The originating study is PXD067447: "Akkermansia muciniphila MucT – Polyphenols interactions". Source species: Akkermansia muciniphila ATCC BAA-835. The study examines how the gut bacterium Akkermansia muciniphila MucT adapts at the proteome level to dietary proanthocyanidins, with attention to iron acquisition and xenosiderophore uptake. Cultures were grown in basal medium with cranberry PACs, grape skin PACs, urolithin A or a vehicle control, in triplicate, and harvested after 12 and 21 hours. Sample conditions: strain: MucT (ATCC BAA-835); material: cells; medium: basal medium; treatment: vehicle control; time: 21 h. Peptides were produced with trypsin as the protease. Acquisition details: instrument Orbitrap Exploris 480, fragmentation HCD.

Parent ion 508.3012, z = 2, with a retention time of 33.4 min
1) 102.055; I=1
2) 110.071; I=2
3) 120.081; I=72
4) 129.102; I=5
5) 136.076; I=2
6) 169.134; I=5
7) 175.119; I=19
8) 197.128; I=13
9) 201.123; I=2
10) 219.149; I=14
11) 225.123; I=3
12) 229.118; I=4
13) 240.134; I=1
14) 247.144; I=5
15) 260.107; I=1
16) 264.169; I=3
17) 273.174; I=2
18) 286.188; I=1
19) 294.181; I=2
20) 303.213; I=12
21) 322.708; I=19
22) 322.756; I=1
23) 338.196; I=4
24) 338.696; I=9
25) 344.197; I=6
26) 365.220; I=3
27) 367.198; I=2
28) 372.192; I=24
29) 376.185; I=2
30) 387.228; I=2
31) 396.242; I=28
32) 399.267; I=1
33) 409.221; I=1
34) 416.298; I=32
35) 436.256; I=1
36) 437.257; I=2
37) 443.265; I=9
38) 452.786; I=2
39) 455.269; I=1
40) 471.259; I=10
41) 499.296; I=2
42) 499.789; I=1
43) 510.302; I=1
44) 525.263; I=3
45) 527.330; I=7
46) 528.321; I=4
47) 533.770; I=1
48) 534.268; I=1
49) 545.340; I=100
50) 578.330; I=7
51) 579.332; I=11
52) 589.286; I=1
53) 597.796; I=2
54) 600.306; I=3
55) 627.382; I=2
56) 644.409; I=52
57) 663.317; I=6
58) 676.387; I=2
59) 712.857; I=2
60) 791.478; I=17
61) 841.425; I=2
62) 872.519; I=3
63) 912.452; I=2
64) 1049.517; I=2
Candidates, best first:
1. [-17.0265]-QLFVELKR (99%)
Precursor mass error: +1.6 ppm
Share of listed intensity explained: 83%
Bonds covered: 7 of 7
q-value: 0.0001
From protein: Tetratricopeptide TPR_2 repeat protein (Amuc_0544, B2UP12)
Protein positions: 797-804
Organism: Akkermansia muciniphila
Explained peaks: 102.06 is imm. E | 120.08 is imm. F | 175.12 is y1+ | 197.13 is a2+ | 201.12 is internal VE-CO | 219.15 is internal FV-CO | 225.12 is b2+ | 229.12 is internal VE | 247.14 is internal FV | 264.17 is y4-H2O++ | 273.17 is y4++ | 286.19 is y2-NH3+ | 303.21 is y2+ | 322.71 is y5++ | 344.20 is a3+ | 372.19 is b3+ | 376.19 is internal FVE | 396.24 is y6++ | 399.27 is y3-NH3+ | 416.30 is y3+ | 443.27 is a4+ | 452.79 is y7++ | 471.26 is b4+ | 499.30 is parent-H2O++ | 499.79 is parent-NH3++ | 527.33 is y4-H2O+ | 545.34 is y4+ | 600.31 is b5+ | 627.38 is y5-NH3+ | 644.41 is y5+ | 791.48 is y6+